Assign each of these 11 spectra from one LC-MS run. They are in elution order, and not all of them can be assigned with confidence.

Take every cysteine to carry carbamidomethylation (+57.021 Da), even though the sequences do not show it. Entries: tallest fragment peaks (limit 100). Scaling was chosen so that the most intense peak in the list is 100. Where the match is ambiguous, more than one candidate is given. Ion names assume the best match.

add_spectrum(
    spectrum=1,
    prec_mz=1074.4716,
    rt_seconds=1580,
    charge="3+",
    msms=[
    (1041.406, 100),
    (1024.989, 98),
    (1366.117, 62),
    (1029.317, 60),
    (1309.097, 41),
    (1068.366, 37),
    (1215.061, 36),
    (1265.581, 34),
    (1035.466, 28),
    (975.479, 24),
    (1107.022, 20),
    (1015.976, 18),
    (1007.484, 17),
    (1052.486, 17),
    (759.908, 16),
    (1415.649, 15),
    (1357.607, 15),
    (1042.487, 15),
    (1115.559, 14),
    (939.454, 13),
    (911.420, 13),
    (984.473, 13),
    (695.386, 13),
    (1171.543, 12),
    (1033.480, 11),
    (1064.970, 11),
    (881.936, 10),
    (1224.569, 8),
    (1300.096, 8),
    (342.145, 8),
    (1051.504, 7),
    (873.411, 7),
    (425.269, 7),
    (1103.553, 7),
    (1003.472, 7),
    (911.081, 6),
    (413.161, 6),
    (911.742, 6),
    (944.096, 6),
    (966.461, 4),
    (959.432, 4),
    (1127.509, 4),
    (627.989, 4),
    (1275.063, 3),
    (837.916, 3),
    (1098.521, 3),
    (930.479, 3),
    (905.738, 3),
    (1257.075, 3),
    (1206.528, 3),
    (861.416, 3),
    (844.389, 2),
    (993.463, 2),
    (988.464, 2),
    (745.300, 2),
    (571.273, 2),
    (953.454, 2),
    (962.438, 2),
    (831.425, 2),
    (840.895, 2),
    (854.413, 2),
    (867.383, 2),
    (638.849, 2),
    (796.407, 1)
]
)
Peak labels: 425.269 is y3, 638.849 is y10++, 695.386 is y11++, 745.300 is b13-H3PO4++, 759.908 is y12++, 796.407 is y6, 881.936 is y14++, 939.454 is y15++, 1042.487 is y17-H3PO4++, 1103.553 is y9-NH3, 1107.022 is y18-H3PO4++, 1171.543 is y19-H3PO4++, 1215.061 is y20-H3PO4++, 1265.581 is y21-H3PO4++, 1309.097 is y22-H3PO4++, 1366.117 is y23-H3PO4++, 1415.649 is y24-H3PO4++
Proposed sequence: EYVNSTSEES[+79.9663]HDEDEIRPVQQQDLHR selected as M+1
Reliability: highly likely

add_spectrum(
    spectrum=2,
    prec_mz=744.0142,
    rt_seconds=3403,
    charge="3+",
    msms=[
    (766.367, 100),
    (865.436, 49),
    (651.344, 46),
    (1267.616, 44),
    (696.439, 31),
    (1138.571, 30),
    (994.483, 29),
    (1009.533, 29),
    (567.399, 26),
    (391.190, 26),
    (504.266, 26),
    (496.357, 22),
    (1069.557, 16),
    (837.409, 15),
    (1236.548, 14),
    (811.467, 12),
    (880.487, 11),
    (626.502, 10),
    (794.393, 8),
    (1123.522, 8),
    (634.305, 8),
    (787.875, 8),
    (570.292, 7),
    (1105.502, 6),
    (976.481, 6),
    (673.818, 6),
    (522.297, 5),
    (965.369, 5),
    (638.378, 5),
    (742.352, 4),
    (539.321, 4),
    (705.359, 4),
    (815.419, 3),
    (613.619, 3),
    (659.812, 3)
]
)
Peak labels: 391.190 is y3, 496.357 is b4, 567.399 is b5, 634.305 is b11-H3PO4++, 651.344 is y5, 696.439 is b6, 766.367 is y6, 811.467 is b7, 865.436 is y7, 880.487 is b8-H3PO4, 976.481 is y8-H2O, 994.483 is y8, 1009.533 is b9-H3PO4, 1105.502 is y9-H2O, 1123.522 is y9, 1138.571 is b10-H3PO4, 1236.548 is b10, 1267.616 is b11-H3PO4
Proposed sequence: RLLLAEDS[+79.9663]EEEVDFLSER
Reliability: almost certain

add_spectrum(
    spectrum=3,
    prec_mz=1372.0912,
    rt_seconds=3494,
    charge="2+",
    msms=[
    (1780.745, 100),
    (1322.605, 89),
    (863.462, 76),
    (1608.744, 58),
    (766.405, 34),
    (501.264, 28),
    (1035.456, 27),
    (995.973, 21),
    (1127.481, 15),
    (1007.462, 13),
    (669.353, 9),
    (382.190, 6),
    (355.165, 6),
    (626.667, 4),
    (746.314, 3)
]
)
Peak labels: 501.264 is y4, 669.353 is y6, 766.405 is y7, 863.462 is y8, 1007.462 is a8, 1035.456 is b8, 1608.744 is y15-H3PO4, 1780.745 is b15-H3PO4
Proposed sequence: FDIYDPFHPTDEAYS[+79.9663]PPPAPEQK selected as M+2
Reliability: about even

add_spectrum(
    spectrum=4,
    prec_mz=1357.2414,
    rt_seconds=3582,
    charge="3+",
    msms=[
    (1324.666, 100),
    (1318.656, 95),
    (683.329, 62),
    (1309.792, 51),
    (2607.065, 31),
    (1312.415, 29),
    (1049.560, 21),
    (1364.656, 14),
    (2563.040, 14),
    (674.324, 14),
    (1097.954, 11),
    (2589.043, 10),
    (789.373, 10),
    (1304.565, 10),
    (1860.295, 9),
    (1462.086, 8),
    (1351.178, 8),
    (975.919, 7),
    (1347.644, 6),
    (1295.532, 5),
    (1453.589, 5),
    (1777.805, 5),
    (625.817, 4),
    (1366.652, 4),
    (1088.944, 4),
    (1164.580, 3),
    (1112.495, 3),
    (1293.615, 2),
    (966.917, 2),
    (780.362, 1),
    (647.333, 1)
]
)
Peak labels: 625.817 is b10++, 647.333 is y11++, 674.324 is b11-H2O++, 683.329 is b11++, 780.362 is b13-H2O++, 789.373 is b13++, 966.917 is b16-H2O++, 975.919 is b16++, 1049.560 is y9, 1088.944 is b18-H2O++, 1097.954 is b18++, 1164.580 is y10, 1293.615 is y11, 1304.565 is b22-H3PO4++, 1347.644 is b11-H2O, 1364.656 is y12, 1453.589 is b24++, 1462.086 is b25-H3PO4++, 1777.805 is y16-H3PO4, 2607.065 is y23-H3PO4
Proposed sequence: RPWRPEEAVEDPDEEDEDNT[+79.9663]SEAEN[+0.9840]GFSLEEVLR
Reliability: highly likely

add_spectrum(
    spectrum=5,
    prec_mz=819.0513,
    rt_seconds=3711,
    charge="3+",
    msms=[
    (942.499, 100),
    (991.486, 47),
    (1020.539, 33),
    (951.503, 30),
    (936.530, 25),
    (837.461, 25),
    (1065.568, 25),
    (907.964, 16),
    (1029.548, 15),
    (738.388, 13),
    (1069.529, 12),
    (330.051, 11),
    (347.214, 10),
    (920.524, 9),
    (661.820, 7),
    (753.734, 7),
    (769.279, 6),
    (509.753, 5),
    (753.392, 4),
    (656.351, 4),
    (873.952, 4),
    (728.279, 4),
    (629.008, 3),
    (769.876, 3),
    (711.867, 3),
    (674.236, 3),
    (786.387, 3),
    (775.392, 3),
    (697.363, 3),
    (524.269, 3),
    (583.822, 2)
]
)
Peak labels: 524.269 is y3, 738.388 is y5, 837.461 is y6, 936.530 is y7, 991.486 is y15-H3PO4++, 1065.568 is y8, 1069.529 is y17-H3PO4++
Proposed sequence: AFGVPVRT[+79.9663]Y[+79.9663]THEVVTLWYR selected as M+1
Reliability: less likely
Could also be: AFGVPVRTY[+79.9663]T[+79.9663]HEVVTLWYR selected as M+1 (less likely); AFGVPVRT[+79.9663]YT[+79.9663]HEVVTLWYR selected as M+1 (less likely)
Same sequence; the site is what is uncertain.

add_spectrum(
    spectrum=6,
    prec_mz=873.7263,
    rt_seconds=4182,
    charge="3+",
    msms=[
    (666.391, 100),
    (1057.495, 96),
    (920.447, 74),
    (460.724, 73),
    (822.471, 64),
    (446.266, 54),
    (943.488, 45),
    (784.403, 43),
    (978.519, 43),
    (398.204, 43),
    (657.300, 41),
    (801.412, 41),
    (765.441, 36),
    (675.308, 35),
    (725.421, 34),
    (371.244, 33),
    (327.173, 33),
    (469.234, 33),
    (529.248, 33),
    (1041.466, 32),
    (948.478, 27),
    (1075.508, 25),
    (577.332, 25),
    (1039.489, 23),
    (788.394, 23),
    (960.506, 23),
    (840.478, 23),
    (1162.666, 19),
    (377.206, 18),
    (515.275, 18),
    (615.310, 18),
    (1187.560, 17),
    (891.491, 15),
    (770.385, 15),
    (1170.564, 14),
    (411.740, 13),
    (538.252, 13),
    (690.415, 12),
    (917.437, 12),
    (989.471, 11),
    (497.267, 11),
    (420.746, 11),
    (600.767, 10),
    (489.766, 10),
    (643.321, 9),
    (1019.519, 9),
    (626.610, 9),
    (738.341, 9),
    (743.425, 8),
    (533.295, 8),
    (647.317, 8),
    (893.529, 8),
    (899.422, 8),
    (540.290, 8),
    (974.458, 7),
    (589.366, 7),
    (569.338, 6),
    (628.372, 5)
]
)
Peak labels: 411.740 is y8-H3PO4++, 446.266 is y4, 460.724 is y8++, 577.332 is b6-H3PO4, 628.372 is y6-H3PO4, 647.317 is a6, 657.300 is b6-H2O, 675.308 is b6, 690.415 is b7-H3PO4, 725.421 is y7-H3PO4, 770.385 is b7-H2O, 788.394 is b7, 822.471 is y8-H3PO4, 899.422 is b8-H2O, 917.437 is b8, 920.447 is y8, 974.458 is b9, 989.471 is y9-H3PO4, 1057.495 is b10-H2O, 1075.508 is b10
Proposed sequence: TPS[+79.9663]PLVLEGTIEQSS[+79.9663]PPLS[+79.9663]PTTK
Reliability: about even
Could also be: T[+79.9663]PSPLVLEGTIEQSS[+79.9663]PPLS[+79.9663]PTTK (less likely); TPS[+79.9663]PLVLEGTIEQS[+79.9663]SPPLS[+79.9663]PTTK (less likely); T[+79.9663]PSPLVLEGTIEQS[+79.9663]SPPLS[+79.9663]PTTK (less likely)
Same sequence; the site is what is uncertain.

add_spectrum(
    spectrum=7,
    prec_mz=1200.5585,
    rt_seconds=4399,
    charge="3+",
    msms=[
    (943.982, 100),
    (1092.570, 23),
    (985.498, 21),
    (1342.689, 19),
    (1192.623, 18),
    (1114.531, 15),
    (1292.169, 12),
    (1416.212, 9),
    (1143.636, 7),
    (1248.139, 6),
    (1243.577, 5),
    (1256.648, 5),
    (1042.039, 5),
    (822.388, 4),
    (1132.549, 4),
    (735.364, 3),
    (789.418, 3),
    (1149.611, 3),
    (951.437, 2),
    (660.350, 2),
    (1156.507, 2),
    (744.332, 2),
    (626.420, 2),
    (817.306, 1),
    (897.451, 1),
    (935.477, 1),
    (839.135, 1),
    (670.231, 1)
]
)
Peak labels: 670.231 is b5, 744.332 is int(PPDRYD), 789.418 is y13++, 817.306 is b6, 935.477 is y16-NH3++, 943.982 is y16++, 985.498 is y17-H3PO4++, 1042.039 is y18-H3PO4++, 1092.570 is y19-H3PO4++, 1132.549 is y19-H2O++, 1143.636 is y10, 1192.623 is y21-H3PO4++, 1256.648 is y22-H3PO4++, 1292.169 is y23-H3PO4++, 1342.689 is y24-H3PO4++
Proposed sequence: YFDDEFTAQSITIT[+79.9663]PPDRYDSLGLLELDQR selected as M+1
Reliability: highly likely

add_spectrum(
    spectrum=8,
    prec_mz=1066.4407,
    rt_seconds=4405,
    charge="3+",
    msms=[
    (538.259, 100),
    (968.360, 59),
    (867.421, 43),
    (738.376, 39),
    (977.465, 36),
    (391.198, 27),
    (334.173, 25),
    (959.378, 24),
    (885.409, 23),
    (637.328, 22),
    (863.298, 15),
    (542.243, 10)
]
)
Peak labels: 334.173 is b3, 391.198 is y3, 538.259 is y4, 637.328 is y5, 738.376 is y6, 867.421 is y7, 977.465 is b9
Proposed sequence: YGLLANTEDPTEM[+15.9949]AS[+79.9663]LDS[+79.9663]DEETVFESR selected as M+2
Reliability: more likely than not
Could also be: YGLLANTEDPT[+79.9663]EM[+15.9949]ASLDS[+79.9663]DEETVFESR selected as M+2 (less likely); YGLLANTEDPT[+79.9663]EM[+15.9949]AS[+79.9663]LDSDEETVFESR selected as M+2 (less likely)
Same sequence; the site is what is uncertain.

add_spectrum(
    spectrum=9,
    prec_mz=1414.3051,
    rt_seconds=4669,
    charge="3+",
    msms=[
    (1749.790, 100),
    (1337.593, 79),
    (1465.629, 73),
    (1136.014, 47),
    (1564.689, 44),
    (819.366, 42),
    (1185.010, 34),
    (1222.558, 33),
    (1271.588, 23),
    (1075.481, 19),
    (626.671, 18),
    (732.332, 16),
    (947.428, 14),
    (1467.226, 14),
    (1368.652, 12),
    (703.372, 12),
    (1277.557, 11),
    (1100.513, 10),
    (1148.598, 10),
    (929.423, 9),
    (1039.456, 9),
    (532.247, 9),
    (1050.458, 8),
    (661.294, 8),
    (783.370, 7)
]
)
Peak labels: 532.247 is y4, 661.294 is y5, 703.372 is b8-H3PO4, 732.332 is y6, 819.366 is y7, 929.423 is y8-H2O, 947.428 is y8, 1075.481 is y9, 1100.513 is b11, 1222.558 is y10, 1337.593 is y11, 1465.629 is y12, 1564.689 is y13, 1749.790 is y15
Proposed sequence: GPLPS[+79.9663]PTAGLEESSGQGPSS[+79.9663]PVALLGQVQDFQQSAECQPK selected as M+2
Reliability: about even
Could also be: GPLPS[+79.9663]PTAGLEESSGQGPS[+79.9663]SPVALLGQVQDFQQSAECQPK selected as M+2 (less likely); GPLPSPTAGLEESSGQGPS[+79.9663]S[+79.9663]PVALLGQVQDFQQSAECQPK selected as M+2 (less likely); GPLPSPTAGLEES[+79.9663]SGQGPSS[+79.9663]PVALLGQVQDFQQSAECQPK selected as M+2 (less likely)
Same sequence; the site is what is uncertain.

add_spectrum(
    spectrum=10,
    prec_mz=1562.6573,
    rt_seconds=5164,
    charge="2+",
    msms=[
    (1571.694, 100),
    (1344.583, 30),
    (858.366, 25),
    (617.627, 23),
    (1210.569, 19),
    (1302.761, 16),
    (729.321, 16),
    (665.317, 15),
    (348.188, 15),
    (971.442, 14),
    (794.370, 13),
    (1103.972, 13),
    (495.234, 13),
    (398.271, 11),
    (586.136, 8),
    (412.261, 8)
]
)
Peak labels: 348.188 is y3, 729.321 is y6, 794.370 is y7-CH4SO, 858.366 is y7, 971.442 is y8, 1571.694 is y13
Proposed sequence: AALGLQDS[+79.9663]DDEDAAVDIDEQIESM[+15.9949]FNSK selected as M+2
Reliability: about even

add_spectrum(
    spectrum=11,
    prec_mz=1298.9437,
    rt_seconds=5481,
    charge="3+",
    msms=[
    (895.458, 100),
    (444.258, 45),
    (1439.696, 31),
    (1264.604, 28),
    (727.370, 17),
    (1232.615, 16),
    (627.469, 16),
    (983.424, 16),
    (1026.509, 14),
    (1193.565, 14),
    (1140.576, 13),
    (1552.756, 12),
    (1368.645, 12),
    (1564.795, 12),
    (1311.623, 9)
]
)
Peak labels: 444.258 is y4, 727.370 is y7, 895.458 is y9, 983.424 is b9, 1026.509 is y10, 1193.565 is b11, 1264.604 is b12, 1311.623 is y13, 1368.645 is y14, 1439.696 is y15, 1552.756 is y16
Proposed sequence: APPLPDS[+79.9663]PQPLAS[+79.9663]SPGPW[+15.9949]GLEALAGGDLMPAPADPTAR selected as M+1
Reliability: about even
Could also be: APPLPDS[+79.9663]PQPLAS[+79.9663]SP[+15.9949]GPWGLEALAGGDLMPAPADPTAR selected as M+1 (less likely)
Same sequence; the site is what is uncertain.

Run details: The biological source of the sample is Homo sapiens. The sample: strain: P31/FUJ; material: acute myeloid leukaemia cell line cells; health: acute myeloid leukaemia; treatment: cytarabine; dose: 2 µM; time: 24 h; extract: phosphopeptide enrichment (TiO2). Protease: trypsin. These spectra were measured on Q Exactive.